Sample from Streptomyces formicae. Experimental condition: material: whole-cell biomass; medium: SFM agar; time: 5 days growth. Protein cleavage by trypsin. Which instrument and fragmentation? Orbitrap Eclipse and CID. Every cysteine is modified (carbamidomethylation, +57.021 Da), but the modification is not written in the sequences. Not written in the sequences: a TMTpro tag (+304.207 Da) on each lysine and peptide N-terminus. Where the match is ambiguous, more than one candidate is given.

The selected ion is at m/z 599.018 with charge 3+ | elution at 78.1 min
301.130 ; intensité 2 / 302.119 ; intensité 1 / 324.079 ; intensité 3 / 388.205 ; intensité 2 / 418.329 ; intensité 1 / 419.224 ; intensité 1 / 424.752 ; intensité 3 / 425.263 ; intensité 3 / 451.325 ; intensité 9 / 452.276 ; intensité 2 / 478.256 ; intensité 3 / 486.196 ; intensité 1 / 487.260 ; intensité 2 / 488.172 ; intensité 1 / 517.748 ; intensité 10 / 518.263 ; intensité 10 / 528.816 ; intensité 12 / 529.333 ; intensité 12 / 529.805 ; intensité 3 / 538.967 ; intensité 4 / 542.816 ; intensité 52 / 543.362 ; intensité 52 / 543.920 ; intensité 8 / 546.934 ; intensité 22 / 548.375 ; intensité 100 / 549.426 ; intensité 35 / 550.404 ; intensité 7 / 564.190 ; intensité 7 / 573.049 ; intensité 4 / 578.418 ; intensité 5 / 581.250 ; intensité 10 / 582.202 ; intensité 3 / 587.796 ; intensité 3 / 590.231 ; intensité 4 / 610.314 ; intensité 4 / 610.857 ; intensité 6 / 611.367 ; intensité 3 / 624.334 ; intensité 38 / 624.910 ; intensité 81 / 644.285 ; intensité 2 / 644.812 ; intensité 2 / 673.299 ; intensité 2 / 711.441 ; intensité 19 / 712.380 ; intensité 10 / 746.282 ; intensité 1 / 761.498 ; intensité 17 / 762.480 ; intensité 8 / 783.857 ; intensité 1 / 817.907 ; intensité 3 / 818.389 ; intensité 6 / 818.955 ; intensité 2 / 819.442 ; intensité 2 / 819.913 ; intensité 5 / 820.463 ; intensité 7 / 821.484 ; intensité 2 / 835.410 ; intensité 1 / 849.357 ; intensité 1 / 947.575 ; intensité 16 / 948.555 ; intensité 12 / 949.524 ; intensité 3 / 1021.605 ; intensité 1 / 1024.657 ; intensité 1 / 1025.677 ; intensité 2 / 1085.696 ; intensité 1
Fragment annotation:
* 451.325 = y1 +K
* 548.375 = y2 +P
* 711.441 = y3 +Y
* 424.752 = y4^2 +H
* 761.498 = b4
* 947.575 = b5 +W
* 542.816 = b6^2 +H
* 624.334 = b7^2 +Y
Top candidate: LLTEWHYPK
Confidence in the match: very high
Modified residues: only the fixed ones
Formula: C74[13C]14H133N15[15N]4O20
Calculated monoisotopic mass: 1794.0325 Da
Share of listed intensity explained: 38%
Backbone bonds with an ion: 5 of 8
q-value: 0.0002
Protein: DNA double-strand break repair Rad50 ATPase (KY5_6483, A0A291QIF9)
Residues: 520-528
Neutral mass: 1794.032 Da
Residues whose order the peaks leave open: L1-E4